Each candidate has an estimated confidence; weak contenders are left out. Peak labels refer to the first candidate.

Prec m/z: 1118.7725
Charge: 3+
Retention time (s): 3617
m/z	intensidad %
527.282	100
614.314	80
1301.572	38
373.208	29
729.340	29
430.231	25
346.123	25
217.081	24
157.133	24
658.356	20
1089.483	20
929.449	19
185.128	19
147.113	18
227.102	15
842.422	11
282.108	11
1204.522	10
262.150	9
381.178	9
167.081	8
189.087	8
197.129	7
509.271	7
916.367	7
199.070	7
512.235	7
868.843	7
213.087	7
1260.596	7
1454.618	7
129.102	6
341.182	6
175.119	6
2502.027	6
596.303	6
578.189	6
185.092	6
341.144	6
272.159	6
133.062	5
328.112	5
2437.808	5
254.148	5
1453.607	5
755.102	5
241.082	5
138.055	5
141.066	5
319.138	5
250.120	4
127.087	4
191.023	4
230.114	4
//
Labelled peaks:
  129.102 y1-H2O
  147.113 y1
  157.133 a2
  167.081 internal SP-H2O
  185.092 internal SP
  185.128 b2
  189.087 internal SE-CO
  199.070 internal SE-H2O
  213.087 internal PD
  217.081 internal SE
  227.102 internal PE
  254.148 b3-H2O
  272.159 b3
  328.112 internal SEE-H2O
  346.123 internal SEE
  373.208 y3
  381.178 internal PGPE
  430.231 y4
  509.271 y5-H2O
  512.235 b5-H2O
  527.282 y5
  578.189 internal PTS(ph)PD
  596.303 y6-H2O
  614.314 y6
  729.340 y7
  842.422 y8
  916.367 b9-H2O
  929.449 y9
  1089.483 y10
  1204.522 y11
  1301.572 y12
Top hit: ALSEEMGDTLEEGSAS(ph)PTS(ph)PDC(cam)SLDSPGPEK selected as M+1
P(correct): 0.40
Alternative assignments: ALSEEMGDTLEEGS(ph)AS(ph)PTSPDC(cam)SLDSPGPEK selected as M+1 (0.10); ALSEEMGDTLEEGS(ph)ASPTS(ph)PDC(cam)SLDSPGPEK selected as M+1 (0.10); ALSEEMGDT(ph)LEEGSAS(ph)PTSPDC(cam)SLDSPGPEK selected as M+1 (0.05)
Measured neutral mass: 3353.296 Da (M+1 peak)

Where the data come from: Derived from Mus musculus. Peptides were generated by digestion with trypsin. The mass spectrometer was Q Exactive.